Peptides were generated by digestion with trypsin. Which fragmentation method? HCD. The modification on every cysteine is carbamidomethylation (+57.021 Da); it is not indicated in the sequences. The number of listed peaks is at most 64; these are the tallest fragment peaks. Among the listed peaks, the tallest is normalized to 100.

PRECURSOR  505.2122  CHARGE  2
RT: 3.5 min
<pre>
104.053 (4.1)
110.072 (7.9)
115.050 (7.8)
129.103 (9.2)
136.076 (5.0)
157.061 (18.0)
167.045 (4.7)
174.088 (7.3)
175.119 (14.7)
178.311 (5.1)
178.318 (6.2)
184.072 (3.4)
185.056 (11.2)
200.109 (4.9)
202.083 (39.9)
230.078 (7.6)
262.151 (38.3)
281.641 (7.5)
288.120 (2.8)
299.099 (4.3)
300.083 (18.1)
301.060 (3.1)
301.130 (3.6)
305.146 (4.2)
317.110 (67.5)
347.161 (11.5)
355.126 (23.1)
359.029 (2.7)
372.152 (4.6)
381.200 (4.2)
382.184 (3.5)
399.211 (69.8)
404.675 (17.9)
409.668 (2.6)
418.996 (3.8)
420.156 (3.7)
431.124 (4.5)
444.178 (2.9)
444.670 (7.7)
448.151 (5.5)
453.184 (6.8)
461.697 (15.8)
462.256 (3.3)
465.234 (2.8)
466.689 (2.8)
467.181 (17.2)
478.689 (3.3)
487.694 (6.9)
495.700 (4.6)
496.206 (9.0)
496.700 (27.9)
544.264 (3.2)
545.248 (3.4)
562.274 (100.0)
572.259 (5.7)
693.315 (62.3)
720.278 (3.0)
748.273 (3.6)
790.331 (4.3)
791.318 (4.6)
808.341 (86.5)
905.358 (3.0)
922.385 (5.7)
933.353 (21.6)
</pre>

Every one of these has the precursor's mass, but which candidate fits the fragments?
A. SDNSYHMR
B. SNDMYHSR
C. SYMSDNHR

Answer: B
Matched b and y fragment ions: 6 for A, 15 for B and 3 for C.

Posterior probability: 99%
Fragment assignments: 104.053 -> Imm-M | 110.072 -> Imm-H | 136.076 -> Imm-Y | 174.088 -> a2 | 175.119 -> y1 | 184.072 -> b2-18 | 185.056 -> b2-17 | 202.083 -> b2 | 230.078 -> internal ND | 262.151 -> y2 | 281.641 -> y4^2+ | 299.099 -> b3-18 | 300.083 -> b3-17 | 301.130 -> internal YH | 317.110 -> b3 | 347.161 -> y5^2+ | 381.200 -> y3-18 | 382.184 -> y3-17 | 399.211 -> y3 | 404.675 -> y6^2+ | 420.156 -> a4 | 431.124 -> b4-17 | 448.151 -> b4 | 453.184 -> y7-17^2+ | 461.697 -> y7^2+ | 496.206 -> prec-18^2+ | 496.700 -> prec-17^2+ | 544.264 -> y4-18 | 545.248 -> y4-17 | 562.274 -> y4 | 693.315 -> y5 | 720.278 -> a6 | 748.273 -> b6 | 790.331 -> y6-18 | 791.318 -> y6-17 | 808.341 -> y6 | 905.358 -> y7-17 | 922.385 -> y7